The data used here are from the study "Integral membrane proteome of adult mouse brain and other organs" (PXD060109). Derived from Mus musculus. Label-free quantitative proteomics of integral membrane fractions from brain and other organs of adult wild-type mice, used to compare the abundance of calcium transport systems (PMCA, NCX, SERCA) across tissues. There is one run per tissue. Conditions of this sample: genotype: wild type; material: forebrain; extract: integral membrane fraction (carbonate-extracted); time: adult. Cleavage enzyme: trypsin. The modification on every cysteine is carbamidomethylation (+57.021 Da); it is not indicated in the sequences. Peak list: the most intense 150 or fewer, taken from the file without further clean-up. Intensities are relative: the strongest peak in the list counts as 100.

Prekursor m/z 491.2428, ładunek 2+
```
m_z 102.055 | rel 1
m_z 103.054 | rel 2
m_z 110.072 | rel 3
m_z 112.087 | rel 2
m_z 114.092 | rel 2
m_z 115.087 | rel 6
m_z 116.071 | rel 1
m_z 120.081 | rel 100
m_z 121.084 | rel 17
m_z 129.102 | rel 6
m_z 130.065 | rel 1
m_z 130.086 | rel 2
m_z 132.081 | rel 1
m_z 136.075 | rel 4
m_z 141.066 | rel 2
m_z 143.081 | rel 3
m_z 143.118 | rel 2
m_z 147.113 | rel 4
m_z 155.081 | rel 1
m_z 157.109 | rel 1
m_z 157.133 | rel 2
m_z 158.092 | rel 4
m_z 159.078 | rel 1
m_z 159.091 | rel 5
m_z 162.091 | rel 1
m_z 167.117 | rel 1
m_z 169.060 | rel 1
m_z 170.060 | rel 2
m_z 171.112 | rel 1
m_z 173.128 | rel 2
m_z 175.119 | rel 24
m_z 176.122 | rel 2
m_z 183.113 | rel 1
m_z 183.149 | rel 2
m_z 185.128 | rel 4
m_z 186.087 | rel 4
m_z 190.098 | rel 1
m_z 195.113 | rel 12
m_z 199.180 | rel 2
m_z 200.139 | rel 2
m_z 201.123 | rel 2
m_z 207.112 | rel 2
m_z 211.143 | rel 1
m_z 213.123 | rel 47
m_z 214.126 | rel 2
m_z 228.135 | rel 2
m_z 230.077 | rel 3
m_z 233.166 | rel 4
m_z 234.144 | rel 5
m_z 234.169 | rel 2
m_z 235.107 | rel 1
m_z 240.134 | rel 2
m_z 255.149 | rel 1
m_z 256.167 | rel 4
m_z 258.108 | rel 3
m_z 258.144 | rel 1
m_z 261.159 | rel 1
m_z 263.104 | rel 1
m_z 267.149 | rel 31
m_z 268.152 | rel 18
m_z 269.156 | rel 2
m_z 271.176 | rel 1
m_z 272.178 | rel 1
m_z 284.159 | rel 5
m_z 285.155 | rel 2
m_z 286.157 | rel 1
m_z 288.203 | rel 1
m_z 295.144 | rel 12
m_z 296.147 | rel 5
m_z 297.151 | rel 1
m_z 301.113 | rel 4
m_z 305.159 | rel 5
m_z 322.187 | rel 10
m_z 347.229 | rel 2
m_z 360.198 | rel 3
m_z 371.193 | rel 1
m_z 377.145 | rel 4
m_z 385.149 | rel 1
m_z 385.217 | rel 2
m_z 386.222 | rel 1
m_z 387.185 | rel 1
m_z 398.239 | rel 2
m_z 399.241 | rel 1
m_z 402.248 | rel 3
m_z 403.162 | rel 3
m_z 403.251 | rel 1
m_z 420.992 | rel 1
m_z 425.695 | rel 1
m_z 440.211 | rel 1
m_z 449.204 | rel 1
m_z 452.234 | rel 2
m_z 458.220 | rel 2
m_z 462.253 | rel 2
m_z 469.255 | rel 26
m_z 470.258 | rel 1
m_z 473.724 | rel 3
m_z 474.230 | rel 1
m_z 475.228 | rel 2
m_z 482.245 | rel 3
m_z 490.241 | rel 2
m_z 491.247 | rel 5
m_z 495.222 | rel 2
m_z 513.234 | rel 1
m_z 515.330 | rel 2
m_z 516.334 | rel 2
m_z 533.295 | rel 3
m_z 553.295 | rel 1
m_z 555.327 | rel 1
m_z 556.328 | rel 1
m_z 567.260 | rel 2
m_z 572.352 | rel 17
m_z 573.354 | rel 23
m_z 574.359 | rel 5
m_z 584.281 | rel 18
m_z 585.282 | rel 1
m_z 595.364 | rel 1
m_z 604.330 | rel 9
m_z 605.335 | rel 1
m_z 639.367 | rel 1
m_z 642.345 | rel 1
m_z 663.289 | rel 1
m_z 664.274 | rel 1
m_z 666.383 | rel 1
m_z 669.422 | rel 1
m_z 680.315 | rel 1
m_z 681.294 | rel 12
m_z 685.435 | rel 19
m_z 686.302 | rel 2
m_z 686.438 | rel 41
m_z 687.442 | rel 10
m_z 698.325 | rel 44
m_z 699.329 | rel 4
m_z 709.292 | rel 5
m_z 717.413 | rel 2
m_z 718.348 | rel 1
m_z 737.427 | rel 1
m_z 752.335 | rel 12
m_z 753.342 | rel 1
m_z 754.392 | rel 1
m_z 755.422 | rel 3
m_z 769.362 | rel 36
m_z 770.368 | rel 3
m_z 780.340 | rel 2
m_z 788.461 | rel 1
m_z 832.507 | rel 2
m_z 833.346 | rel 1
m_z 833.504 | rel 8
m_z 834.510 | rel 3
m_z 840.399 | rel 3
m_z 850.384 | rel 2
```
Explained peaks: 112.087 (imm. R-NH3), 114.092 (a1), 115.087 (internal AA-CO), 120.081 (imm. F), 121.084 (imm. F isotope), 143.081 (internal AA), 157.109 (y1-H2O), 158.092 (y1-NH3), 175.119 (y1), 176.122 (y1 isotope), 185.128 (a2), 186.087 (internal AN), 195.113 (b2-H2O), 213.123 (b2), 214.126 (b2 isotope), 230.077 (internal ND), 235.107 (internal DF-CO), 256.167 (a3), 263.104 (internal DF), 267.149 (internal FF-CO), 284.159 (b3), 295.144 (internal FF), 296.147 (internal FF isotope), 297.151 (internal FF 2nd isotope), 301.113 (internal AND), 305.159 (y2-NH3), 322.187 (y2), 377.145 (internal NDF), 469.255 (y3), 470.258 (y3 isotope), 495.222 (b5-H2O), 513.234 (b5), 567.260 (y4-NH3), 584.281 (y4), 585.282 (y4 isotope), 680.315 (y5-H2O), 681.294 (y5-NH3), 698.325 (y5), 699.329 (y5 isotope), 752.335 (y6-NH3), 753.342 (y6-NH3 isotope), 769.362 (y6), 770.368 (y6 isotope), 840.399 (y7)
Interpretation: [Formyl]-LAANDFFR [0.85]
Formula: C45H64N12O13
Calculated monoisotopic mass: 980.4716 Da
Backbone bonds with an ion: 7 of 7
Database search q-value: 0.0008
Source protein: Mitochondrial glutamate carrier 1 (Slc25a22, Q9D6M3)
Protein positions: 84-91
Order not shown by the fragments: none